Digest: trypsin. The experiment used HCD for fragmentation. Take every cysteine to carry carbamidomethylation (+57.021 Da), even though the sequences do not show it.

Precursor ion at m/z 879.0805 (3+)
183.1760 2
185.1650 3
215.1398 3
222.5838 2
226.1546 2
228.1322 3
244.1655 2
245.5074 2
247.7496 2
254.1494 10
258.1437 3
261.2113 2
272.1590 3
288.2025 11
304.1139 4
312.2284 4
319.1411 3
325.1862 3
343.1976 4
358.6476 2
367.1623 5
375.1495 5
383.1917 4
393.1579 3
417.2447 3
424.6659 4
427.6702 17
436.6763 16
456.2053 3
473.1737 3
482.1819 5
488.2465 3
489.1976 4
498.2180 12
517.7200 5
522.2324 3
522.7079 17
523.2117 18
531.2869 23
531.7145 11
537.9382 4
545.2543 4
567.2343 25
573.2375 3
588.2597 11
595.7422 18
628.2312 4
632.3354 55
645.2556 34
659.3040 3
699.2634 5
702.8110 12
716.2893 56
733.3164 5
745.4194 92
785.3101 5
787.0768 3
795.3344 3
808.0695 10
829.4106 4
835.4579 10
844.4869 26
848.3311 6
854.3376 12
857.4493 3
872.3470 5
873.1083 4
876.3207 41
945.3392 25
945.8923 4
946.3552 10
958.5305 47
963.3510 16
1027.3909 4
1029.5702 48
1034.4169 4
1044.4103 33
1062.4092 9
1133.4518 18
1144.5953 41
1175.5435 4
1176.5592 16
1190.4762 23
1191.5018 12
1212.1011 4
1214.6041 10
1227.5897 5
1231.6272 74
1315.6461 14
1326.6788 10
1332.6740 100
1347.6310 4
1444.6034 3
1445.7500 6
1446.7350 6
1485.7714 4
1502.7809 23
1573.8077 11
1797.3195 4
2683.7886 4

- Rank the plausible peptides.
  1. [Acetyl]-LNEDMACSVAGITSDANVLTNELR: firm

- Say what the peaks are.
  y2 (288.2025); y3 (417.2447); y4 (531.2869); y5 (632.3354); y6 (745.4194); y7 (844.4869); y8 (958.5305); y9 (1029.5702); y10 (1144.5953); y11 (1231.6272); y12 (1332.6740); y13 (1445.7500); y14 (1502.7809); y15 (1573.8077); b5 (645.2556); b6 (716.2893); b7 (876.3207); b8 (963.3510); b9 (1062.4092); b10 (1133.4518); b11 (1190.4762); y11-NH3 (1214.6041); y12-NH3 (1315.6461); b5-NH3 (628.2312); b6-NH3 (699.2634); b8-H2O (945.3392); b9-H2O (1044.4103); a7 (848.3311); int. IT (215.1398); int. VAG (228.1322); int. GIT-H2O (254.1494); int. SVA (258.1437); int. GIT (272.1590); int. TSD (304.1139); int. AGIT (343.1976); int. TSDA (375.1495)

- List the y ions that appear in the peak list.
  y2, y3, y4, y5, y6, y7, y8, y9, y10, y11, y12, y13, y14 and y15.

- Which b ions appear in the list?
  b5, b6, b7, b8, b9, b10 and b11.